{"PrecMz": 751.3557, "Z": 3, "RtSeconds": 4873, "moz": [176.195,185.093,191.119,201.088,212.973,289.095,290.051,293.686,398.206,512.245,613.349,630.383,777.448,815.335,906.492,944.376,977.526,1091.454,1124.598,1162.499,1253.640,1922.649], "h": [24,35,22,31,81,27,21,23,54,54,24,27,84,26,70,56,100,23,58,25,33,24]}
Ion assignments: 630.383 (y5), 777.448 (y6 +F), 906.492 (y7 +E), 977.526 (y8 +A), 1124.598 (y9 +F), 1253.640 (y10 +E), 185.093 (b2 +[+42.0106]-AA), 613.349 (y5-NH3), 201.088 (internal AE), 289.095 (internal NC[+71.0371]), 398.206 (internal PSGGV), 512.245 (internal PSGGVN)
Ranked matches: {"[+42.0106]-AAPSGGVNC[+71.0371]EEFAEFQELLK": "90%"}
Modified residues: acetylation on the N-terminus and propionamide on C9; Formula: C99H150N24O34S; Theoretical neutral mass: 2251.0467 Da; Error: -0.6 ppm; Share of listed intensity explained: 65%; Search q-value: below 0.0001; Taxon: Bos taurus; Observed mass: 2251.045 Da; Order not fixed by the main ion series: A1-A2, P3-E10, Q16-K20

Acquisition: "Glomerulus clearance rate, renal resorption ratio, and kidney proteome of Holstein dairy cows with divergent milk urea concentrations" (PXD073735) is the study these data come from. The sample was taken from Bos taurus. Experimental condition: strain: German Holstein; material: kidney cortex and medulla; medium: total mixed ration, 15% crude protein. Proteins were proteolysed with trypsin. Spectrometer: Q Exactive HF.